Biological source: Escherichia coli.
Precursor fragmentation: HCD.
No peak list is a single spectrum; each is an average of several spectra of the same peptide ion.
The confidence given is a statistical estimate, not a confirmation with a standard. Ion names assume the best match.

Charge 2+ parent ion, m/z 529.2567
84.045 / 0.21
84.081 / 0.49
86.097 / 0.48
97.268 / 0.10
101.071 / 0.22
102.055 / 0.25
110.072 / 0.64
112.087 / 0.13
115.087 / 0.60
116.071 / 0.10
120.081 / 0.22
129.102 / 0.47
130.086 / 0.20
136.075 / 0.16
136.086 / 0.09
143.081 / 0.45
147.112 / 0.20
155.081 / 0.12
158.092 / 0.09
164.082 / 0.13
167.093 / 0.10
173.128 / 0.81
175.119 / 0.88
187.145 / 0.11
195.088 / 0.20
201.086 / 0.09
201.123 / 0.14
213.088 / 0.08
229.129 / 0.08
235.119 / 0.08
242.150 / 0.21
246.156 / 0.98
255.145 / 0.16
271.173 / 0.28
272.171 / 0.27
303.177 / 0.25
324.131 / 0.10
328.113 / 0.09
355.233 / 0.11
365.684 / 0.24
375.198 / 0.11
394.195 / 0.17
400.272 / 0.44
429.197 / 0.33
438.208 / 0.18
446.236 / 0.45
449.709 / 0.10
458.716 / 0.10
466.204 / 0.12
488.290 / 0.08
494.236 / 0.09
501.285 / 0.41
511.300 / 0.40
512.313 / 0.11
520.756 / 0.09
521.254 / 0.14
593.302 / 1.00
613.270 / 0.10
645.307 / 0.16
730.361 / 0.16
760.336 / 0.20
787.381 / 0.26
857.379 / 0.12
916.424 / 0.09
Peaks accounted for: 175.119 -> y1 +R, 246.156 -> y2 +A, 645.307 -> y5 +DFH, 760.336 -> y6 +D, 429.197 -> y7 2+ +P, 201.123 -> b2 +TV, 158.092 -> y1-NH3, 229.129 -> y2-NH3, 173.128 -> a2, 328.113 -> internal PDD, 110.072 -> imm(H), 112.087 -> imm(R-NH3), 120.081 -> imm(F)
Proposed peptides:
1. TVPDDFHAR (almost certain)
Modified residues: none; Monoisotopic mass: 1056.4989 Da; Share of listed intensity explained: 30%; Backbone bonds with an ion: 5 of 8; Source protein: tRNA pseudouridine synthase A (truA, P07649); Protein positions: 102-110; Order not fixed by the main ion series: T1-V2, D5-H7